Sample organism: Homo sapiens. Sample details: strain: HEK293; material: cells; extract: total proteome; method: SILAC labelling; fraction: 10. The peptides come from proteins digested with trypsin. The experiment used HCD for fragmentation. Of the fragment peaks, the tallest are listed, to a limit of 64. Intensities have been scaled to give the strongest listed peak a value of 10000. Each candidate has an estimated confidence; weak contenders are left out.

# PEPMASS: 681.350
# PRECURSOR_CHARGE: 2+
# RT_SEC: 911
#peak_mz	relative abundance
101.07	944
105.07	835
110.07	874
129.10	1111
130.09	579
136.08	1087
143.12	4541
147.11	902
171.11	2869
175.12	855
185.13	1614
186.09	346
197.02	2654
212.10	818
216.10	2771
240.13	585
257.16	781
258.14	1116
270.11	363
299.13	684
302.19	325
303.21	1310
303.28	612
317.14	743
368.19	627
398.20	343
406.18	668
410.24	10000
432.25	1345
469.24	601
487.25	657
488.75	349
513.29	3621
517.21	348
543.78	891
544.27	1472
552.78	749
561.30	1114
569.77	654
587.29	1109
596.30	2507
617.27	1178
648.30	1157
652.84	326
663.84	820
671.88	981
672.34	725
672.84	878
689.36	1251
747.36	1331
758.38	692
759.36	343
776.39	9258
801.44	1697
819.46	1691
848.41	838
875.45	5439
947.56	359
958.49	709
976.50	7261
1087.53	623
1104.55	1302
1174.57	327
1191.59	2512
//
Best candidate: GLSQTVSQEERK - almost certain
Mods: none
Calculated monoisotopic mass: 1360.6947 Da
Intensity explained: 62%
From protein: Rho guanine nucleotide exchange factor 26 (ARHGEF26, Q96DR7)
Position in protein: 428-439
Taxon: Homo sapiens
Measured neutral mass: 1360.685 Da
Labelled peaks: Q immonium (101.07) | y1-H2O+ (129.10) | y1-NH3+ (130.09) | a2+ (143.12) | y1+ (147.11) | b2+ (171.11) | int(SQ) (216.10) | b3-H2O+ (240.13) | b3+ (258.14) | int(SQT-H2O) (299.13) | y2+ (303.21) | int(SQT) (317.14) | b4-H2O+ (368.19) | y3+ (432.25) | b5-H2O+ (469.24) | b5+ (487.25) | y8++ (488.75) | y9-H2O++ (543.78) | y4-NH3+ (544.27) | y9++ (552.78) | y4+ (561.30) | y10-H2O++ (587.29) | y10++ (596.30) | y11++ (652.84) | p-H2O++ (672.34) | p-NH3++ (672.84) | y5+ (689.36) | y6-H2O+ (758.38) | y6-NH3+ (759.36) | y6+ (776.39) | y7+ (875.45) | y8-H2O+ (958.49) | y8+ (976.50) | y9-NH3+ (1087.53) | y9+ (1104.55) | y10-NH3+ (1174.57) | y10+ (1191.59)